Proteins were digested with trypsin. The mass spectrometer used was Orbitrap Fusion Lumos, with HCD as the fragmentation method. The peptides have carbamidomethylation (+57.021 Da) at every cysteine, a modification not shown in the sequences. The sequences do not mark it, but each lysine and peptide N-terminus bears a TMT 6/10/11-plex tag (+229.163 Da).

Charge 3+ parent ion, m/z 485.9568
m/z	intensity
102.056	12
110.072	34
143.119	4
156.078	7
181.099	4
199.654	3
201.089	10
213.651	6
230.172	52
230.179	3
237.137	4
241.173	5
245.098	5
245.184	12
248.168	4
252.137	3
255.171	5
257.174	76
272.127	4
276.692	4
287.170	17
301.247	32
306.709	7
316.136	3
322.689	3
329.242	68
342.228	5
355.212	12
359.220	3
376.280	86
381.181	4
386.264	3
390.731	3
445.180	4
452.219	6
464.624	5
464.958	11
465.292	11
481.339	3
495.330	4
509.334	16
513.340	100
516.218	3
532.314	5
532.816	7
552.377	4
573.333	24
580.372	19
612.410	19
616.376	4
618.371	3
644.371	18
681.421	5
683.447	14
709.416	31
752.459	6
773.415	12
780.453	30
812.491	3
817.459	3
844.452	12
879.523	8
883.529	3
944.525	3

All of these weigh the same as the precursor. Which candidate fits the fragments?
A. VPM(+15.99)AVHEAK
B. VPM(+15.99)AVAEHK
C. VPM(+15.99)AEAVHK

VPM(+15.99)AEAVHK, option C. Match counts for b and y ions: 6 for A, 8 for B and 14 for C.

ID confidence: secure
Matched peaks:
376.280	y1 +K
513.340	y2 +H
257.174	y2 2+
612.410	y3 +V
306.709	y3 2+
683.447	y4 +A
342.228	y4 2+
812.491	y5 +E
883.529	y6 +A
329.242	b1 +V
573.333	b3 +PM(+15.99)
644.371	b4 +A
773.415	b5 +E
844.452	b6 +A
495.330	y2-H2O
509.334	b3-CH4SO
580.372	b4-CH4SO
709.416	b5-CH4SO
780.453	b6-CH4SO
879.523	b7-CH4SO
301.247	a1
616.376	a4
464.624	prec-CH4SO 3+
201.089	internal AE
237.137	internal VH
245.098	internal PM(+15.99)
272.127	internal AEA
316.136	internal PM(+15.99)A
445.180	internal PM(+15.99)AE
516.218	internal PM(+15.99)AEA
102.056	Imm-E
110.072	Imm-H
230.172	cleaved tag